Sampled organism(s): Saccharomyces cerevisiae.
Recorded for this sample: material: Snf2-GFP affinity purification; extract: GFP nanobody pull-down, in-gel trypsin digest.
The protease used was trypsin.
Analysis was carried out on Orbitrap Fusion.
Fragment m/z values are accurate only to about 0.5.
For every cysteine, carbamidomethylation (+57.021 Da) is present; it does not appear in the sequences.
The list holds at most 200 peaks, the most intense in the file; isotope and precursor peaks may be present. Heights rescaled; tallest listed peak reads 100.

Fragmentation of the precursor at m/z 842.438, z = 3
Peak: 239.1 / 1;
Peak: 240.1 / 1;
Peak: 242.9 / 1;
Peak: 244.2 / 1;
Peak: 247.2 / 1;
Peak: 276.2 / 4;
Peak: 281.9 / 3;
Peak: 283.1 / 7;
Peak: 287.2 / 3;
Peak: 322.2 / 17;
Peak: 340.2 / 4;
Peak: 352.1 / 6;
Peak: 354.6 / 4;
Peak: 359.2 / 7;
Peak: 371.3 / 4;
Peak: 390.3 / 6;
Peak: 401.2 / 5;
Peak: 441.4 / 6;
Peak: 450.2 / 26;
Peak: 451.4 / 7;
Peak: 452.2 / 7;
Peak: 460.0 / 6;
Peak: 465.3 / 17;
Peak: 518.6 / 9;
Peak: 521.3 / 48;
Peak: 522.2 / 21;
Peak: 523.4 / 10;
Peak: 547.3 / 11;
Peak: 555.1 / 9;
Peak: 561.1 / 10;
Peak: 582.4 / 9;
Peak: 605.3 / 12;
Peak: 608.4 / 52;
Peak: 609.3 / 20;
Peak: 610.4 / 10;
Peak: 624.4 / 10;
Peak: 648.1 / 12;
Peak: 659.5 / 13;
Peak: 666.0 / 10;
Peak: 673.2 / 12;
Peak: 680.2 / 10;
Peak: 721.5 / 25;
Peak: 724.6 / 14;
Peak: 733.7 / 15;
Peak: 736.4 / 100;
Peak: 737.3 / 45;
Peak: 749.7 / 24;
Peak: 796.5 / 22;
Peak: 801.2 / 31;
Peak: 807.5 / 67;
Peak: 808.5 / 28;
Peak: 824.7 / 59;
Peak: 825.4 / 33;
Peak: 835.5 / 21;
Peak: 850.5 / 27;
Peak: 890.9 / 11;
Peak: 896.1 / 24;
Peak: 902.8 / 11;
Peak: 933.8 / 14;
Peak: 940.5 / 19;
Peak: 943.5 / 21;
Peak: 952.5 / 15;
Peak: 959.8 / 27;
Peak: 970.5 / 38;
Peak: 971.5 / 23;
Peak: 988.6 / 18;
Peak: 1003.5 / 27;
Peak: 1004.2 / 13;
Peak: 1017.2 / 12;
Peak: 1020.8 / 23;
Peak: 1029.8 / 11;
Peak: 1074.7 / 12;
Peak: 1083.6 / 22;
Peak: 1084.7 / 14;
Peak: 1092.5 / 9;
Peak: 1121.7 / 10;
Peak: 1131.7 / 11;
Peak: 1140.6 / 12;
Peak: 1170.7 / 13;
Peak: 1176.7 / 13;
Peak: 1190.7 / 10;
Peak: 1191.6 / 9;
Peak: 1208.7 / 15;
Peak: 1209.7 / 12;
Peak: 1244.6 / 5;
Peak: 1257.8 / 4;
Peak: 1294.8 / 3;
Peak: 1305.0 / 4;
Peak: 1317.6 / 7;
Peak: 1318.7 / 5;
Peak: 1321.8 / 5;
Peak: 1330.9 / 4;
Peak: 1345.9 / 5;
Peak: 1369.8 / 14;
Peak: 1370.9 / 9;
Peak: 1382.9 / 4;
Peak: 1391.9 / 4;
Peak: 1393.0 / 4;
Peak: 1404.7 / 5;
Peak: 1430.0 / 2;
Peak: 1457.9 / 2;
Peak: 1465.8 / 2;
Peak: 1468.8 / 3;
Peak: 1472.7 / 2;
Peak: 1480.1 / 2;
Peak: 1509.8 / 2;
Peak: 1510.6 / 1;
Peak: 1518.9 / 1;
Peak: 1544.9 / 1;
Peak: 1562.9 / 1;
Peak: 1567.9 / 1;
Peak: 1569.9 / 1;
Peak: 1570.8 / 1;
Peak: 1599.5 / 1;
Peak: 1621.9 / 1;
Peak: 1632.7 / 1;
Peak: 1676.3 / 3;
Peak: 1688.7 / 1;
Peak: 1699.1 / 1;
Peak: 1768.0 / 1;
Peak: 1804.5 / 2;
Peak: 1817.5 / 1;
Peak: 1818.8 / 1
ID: [Formyl]-GEHISAIVPGQSISGTLELSAQFR
P(correct): 85%
Formula: C110H177N31O37
Matched intensity: 43%
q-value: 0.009
Source protein: SWI/SNF global transcription activator complex subunit SWP82 (SWP82, P43554)
Species: Saccharomyces cerevisiae
Observed mass: 2524.292 Da
Order not shown by the fragments: G1-H3, S5-A6, P9-S12, G15-L17, F23-R24
Identified fragments: 322.2 y2; 450.2 y3; 521.3 y4; 608.4 y5; 721.5 y6; 850.5 y7; 1121.7 y10; 1208.7 y11; 1321.8 y12; 952.5 y18^2; 352.1 b3; 465.3 b4; 736.4 b7; 835.5 b8; 1317.6 b13; 659.5 b13^2; 1404.7 b14; 959.8 b19^2; 1003.5 b20^2; 1190.7 y11-H2O; 605.3 b6-H2O; 807.5 a8; 451.4 y3 iso1; 522.2 y4 iso1; 609.3 y5 iso1; 737.3 b7 iso1; 1209.7 y11 iso1; 1318.7 b13 iso1